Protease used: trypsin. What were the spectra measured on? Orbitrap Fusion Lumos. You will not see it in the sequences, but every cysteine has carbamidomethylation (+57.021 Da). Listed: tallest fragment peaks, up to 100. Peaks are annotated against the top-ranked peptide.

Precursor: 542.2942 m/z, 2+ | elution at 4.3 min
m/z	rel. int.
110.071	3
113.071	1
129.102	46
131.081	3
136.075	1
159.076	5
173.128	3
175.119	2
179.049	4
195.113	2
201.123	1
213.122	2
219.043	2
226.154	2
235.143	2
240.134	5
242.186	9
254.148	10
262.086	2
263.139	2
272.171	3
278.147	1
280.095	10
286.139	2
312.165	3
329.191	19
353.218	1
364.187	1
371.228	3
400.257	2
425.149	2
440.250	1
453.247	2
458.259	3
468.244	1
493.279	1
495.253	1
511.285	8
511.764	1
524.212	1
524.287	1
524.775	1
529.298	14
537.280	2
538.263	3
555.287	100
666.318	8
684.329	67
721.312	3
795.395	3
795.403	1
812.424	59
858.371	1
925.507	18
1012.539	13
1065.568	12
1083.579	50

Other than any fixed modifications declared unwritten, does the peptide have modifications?
No, nothing to report.

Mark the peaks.
ion	m/z
y1	175.119
y2	272.171
y3	329.191
y5	555.287
y5^2	278.147
y6	684.329
y8	925.507
y9	1012.539
b2	159.076
b4	400.257
b5	529.298
y3-NH3	312.165
y5-H2O	537.280
y5-NH3	538.263
y6-H2O	666.318
y7-NH3	795.403
b3-H2O	254.148
b5-H2O	511.285
a2	131.081
parent	1083.579
internal SL-CO	173.128
internal SL	201.123
internal LK	242.186
internal LKE-H2O	353.218
internal LKE	371.228
internal SLKE	458.259

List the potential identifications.
ASLKEPEGPR [firm, 99%]

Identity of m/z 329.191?
It is y3 at m/z 329.191: the last 3 residues (GPR), charge 1+.

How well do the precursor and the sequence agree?
The m/z calculates to 542.2933, so the error is +1.7 ppm.